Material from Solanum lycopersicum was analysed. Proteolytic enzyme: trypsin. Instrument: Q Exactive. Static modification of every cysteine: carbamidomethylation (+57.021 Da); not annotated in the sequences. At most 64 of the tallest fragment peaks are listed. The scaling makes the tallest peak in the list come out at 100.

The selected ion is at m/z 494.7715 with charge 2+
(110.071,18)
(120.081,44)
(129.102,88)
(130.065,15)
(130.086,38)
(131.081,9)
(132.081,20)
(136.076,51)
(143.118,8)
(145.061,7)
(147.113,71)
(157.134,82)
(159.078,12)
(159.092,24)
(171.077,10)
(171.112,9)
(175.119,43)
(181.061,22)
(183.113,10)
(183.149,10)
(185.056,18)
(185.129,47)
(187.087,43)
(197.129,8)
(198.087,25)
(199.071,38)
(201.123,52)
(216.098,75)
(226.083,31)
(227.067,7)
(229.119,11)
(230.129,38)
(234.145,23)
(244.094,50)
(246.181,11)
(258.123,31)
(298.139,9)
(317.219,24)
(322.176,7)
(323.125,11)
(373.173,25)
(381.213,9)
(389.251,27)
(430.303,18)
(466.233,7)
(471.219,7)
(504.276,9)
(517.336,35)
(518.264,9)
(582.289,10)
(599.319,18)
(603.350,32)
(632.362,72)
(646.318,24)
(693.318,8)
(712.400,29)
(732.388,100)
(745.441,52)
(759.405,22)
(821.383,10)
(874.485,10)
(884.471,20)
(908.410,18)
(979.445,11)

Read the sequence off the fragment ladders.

From precursor m/z 494.7715 and charge 2+, the neutral mass comes to 987.528 Da.

y fragments, read from the C-terminus, starting with one water and one proton (19.018):
y1 147.113: +128.095 = K
y3 317.219: +170.106 = possibly A + V, or G + L/I (order not shown)
y4 430.303: +113.084 = L/I
y5 517.336: +87.033 = S
y6 632.362: +115.026 = D
y7 745.441: +113.079 = L/I
y8 874.485: +129.044 = E
What remains between the final y ion and the whole peptide (MH+)? 114.05 = N

Combined: NELDSL<gap 170.106>K. These steps give only the mass of each gap. Each L may be isoleucine.

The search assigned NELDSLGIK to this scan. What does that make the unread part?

Gap 170.106 -> GI (170.106)
The whole peptide comes to 987.524 Da, against 987.528 measured.

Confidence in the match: 99%
Annotated peaks: 129.102 [y(1)-H2O+], 130.086 [y(1)-NH3+], 147.113 [y(1)+], 216.098 [a(2)+], 226.083 [b(2)-H2O+], 227.067 [b(2)-NH3+], 244.094 [b(2)+], 317.219 [y(3)+], 373.173 [int. DSLG], 430.303 [y(4)+], 517.336 [y(5)+], 632.362 [y(6)+], 745.441 [y(7)+], 874.485 [y(8)+]